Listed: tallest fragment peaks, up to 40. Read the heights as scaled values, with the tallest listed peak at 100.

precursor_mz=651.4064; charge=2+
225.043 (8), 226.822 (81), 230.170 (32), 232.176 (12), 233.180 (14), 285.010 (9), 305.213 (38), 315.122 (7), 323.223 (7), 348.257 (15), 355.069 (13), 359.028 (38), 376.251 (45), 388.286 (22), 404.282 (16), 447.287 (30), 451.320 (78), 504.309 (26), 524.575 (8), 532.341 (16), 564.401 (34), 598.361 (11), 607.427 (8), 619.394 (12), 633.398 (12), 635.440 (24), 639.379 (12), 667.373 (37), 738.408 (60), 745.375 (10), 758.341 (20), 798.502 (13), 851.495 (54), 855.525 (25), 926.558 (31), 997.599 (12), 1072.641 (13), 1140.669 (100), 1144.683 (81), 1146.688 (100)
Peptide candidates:
  [TMTpro]-AAGYALK[TMTpro]	0.99
Explained intensity: 44%; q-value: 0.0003; Protein match: TolQ protein (tolQ, Q6MQI9); Position in protein: 79-85; Precursor neutral mass: 1300.798 Da
Peak labels:
| m/z | ion |
|---|---|
| 305.213 | cleaved tag |
| 348.257 | a1 |
| 376.251 | b1 |
| 447.287 | b2 |
| 451.320 | y1 |
| 504.309 | b3 |
| 564.401 | y2 |
| 635.440 | y3 |
| 639.379 | a4 |
| 667.373 | b4 |
| 738.408 | b5 |
| 798.502 | y4 |
| 851.495 | b6 |
| 855.525 | y5 |
| 926.558 | y6 |

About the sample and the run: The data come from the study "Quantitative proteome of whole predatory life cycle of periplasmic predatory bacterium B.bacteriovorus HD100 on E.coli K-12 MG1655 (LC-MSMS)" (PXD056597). This sample is of Bdellovibrio bacteriovorus HD100 origin. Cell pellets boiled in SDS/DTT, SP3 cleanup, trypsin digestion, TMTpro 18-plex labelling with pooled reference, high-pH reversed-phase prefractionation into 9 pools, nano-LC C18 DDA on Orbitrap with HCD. Conditions of this sample: strain: HD100 and K-12 MG1655; material: cell pellet; genotype: wild type; medium: Ca/HEPES buffer. The peptides result from digestion with trypsin. These spectra were measured on Orbitrap Fusion Lumos.